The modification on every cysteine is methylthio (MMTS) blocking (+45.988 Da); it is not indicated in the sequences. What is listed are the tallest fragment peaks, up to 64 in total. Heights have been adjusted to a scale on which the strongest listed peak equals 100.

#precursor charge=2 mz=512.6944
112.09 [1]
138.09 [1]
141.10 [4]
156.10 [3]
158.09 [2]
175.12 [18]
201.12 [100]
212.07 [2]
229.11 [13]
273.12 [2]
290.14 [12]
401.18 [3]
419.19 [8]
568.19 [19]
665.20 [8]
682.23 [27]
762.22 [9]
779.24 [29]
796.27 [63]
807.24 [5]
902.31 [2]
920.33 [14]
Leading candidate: DLNNCEDR (prob. 99%)
Modified residues: only the fixed ones
Chemical formula: C37H61N13O17S2
Theoretical neutral mass: 1023.3750 Da
Error: -0.7 ppm
From protein: Vitellogenin (EOD39_12989, A0A662YPP2)
Residues: 180-187
Annotated peaks:
ion	m/z
immonium R-NH3	112.09
y1-NH3	158.09
y1	175.12
a2	201.12
y2-NH3	273.12
y2	290.14
y3-H2O	401.18
y3	419.19
y4	568.19
y5-NH3	665.20
y5	682.23
y6-NH3	779.24
y6	796.27

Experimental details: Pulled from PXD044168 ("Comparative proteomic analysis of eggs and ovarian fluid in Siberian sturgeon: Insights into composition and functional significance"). The sample was sourced from Acipenser baerii. Egg proteins extracted in urea/CHAPS lysis buffer; FASP digestion with TCEP/MMTS and trypsin; Evosep One 88 min gradient on C18 AQ column; Orbitrap Exploris 480 data-dependent acquisition, top 40, HCD NCE 30%. The protease used was trypsin. What were the spectra measured on? Orbitrap Exploris 480.